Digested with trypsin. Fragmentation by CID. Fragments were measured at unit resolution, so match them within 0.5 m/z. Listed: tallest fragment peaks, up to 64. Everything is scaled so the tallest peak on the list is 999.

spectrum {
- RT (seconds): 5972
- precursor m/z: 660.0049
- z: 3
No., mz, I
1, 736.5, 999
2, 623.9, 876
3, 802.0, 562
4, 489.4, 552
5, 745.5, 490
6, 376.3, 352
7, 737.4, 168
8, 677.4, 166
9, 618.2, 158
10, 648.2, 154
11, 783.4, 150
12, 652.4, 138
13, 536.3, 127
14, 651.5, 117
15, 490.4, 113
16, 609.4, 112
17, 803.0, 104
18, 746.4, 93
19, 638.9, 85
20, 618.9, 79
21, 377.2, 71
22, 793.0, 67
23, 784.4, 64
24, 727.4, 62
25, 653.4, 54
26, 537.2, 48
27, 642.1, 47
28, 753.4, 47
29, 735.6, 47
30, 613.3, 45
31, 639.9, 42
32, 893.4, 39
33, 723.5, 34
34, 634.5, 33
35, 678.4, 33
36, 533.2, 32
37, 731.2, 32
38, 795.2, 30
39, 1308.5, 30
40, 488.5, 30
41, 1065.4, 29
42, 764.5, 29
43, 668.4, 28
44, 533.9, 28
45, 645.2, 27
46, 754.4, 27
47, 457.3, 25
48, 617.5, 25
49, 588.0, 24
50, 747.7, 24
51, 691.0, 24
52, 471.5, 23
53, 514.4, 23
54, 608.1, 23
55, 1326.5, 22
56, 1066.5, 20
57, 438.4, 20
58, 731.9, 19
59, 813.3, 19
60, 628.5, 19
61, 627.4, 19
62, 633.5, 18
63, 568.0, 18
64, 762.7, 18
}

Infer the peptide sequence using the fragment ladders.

The 3+ precursor at m/z 660.0049 corresponds to a neutral mass of 1976.993 Da.

The y ladder begins at 19.018 (water plus a proton) and is read from the C-terminus:
y1 376.3: +357.3 = K(+229.16)
y2 489.4: +113.1 = L/I
y3 652.4: +163.0 = Y
y4 753.4: +101.0 = T
From the final y ion to the full peptide (MH+): 1224.6 = a gap that this step does not resolve

b series, N-terminal residue first, counted from a proton (1.007):
b(n) 514.4: +513.4 = a gap consistent with F + H, or H + M(+15.99), or Q + R, after taking off the terminal +229.16
b(n) 677.4: +163.0 = Y
b(n) 764.5: +87.1 = S
b(n) 893.4: +128.9 = E
b(n) 1065.4: +172.0 = a gap consistent with A + T, or D + G
b(n) 1326.5: +261.1 = a gap consistent with C(+57.02) + T, or F + N, or M(+15.99) + N
The gap from the last b ion to the whole peptide (MH+, less water) is 633.5, which corresponds to a gap that this step does not resolve

The complement of y 753.4 lies 160.2 from b 1065.4: C(+57.02)

Sequence with mass gaps: <513.4>YSE<172.0>C[+57.0215]TYLK[+229.1629]. Any L could be I.

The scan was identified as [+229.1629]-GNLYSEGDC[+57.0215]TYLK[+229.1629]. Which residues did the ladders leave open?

[+229.1629]-GNL weighs 513.311, for the gap of 513.4.
GD weighs 172.048, for the gap of 172.0.
Calculated mass 1976.992 Da; observed 1976.993 Da.

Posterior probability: 0.99
Fragment matches: 376.3 is y1; 457.3 is y5++; 489.4 is y2; 490.4 is y2 13C; 514.4 is b3; 533.2 is b8++; 608.1 is y8++; 613.3 is b9++; 634.5 is y3-H2O; 651.5 is y9++; 652.4 is y3; 653.4 is y3 13C; 677.4 is b4; 678.4 is b4 13C; 736.5 is b11-H2O++ or y4-NH3; 745.5 is b11++; 753.4 is y4; 754.4 is y4 13C; 764.5 is b5; 802.0 is b12++; 893.4 is b6; 1065.4 is b8; 1066.5 is b8 13C; 1326.5 is b10